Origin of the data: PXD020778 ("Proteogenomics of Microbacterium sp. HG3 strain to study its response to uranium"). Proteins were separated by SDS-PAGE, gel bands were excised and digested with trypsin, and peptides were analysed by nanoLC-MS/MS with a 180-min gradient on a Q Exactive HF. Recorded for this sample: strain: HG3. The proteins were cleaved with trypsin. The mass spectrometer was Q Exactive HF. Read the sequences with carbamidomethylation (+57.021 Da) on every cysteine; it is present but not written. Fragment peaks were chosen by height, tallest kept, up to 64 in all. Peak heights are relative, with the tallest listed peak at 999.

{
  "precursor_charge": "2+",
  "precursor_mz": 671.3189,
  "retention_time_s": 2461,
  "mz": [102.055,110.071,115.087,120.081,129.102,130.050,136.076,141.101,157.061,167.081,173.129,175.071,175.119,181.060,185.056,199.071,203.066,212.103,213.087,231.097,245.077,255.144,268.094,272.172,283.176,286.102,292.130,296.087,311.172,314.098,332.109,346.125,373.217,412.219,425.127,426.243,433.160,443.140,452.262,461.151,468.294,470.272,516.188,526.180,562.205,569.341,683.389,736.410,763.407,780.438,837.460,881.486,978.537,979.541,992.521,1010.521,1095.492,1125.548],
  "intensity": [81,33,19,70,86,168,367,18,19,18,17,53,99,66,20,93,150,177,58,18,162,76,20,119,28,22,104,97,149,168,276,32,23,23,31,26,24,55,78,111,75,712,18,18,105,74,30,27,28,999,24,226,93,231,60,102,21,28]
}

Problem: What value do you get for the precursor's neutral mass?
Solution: It is 1340.623 Da, since (m/z − 1.00728) × 2 gives that value.

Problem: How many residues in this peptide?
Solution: 12 residues in total.

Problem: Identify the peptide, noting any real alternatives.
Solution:
- [Acetyl]-SSDETPNVPTPR	confident, 99%

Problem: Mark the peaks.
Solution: 175.12 y1, 272.17 y2, 373.22 y3, 470.27 y4, 569.34 y5, 683.39 y6, 780.44 y7, 881.49 y8, 1010.52 y9, 1125.55 y10, 130.05 b1, 332.11 b3, 461.15 b4, 562.21 b5, 255.14 y2-NH3, 452.26 y4-H2O, 763.41 y7-NH3, 992.52 y9-H2O, 199.07 b2-H2O, 314.10 b3-H2O, 443.14 b4-H2O, 102.06 a1, 433.16 a4, 175.07 int(SD-CO), 185.06 int(SD-H2O), 203.07 int(SD), 212.10 int(PN), 213.09 int(ET-H2O), 231.10 int(ET), 245.08 int(DE), 311.17 int(PNV), 346.13 int(DET), 412.22 int(TPNV)

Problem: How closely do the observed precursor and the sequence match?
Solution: Theory gives m/z 671.3177; the error is then +1.8 ppm.

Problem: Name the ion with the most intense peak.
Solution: The peak at m/z 780.438 belongs to y7, i.e. the last 7 residues (PNVPTPR), charge 1+.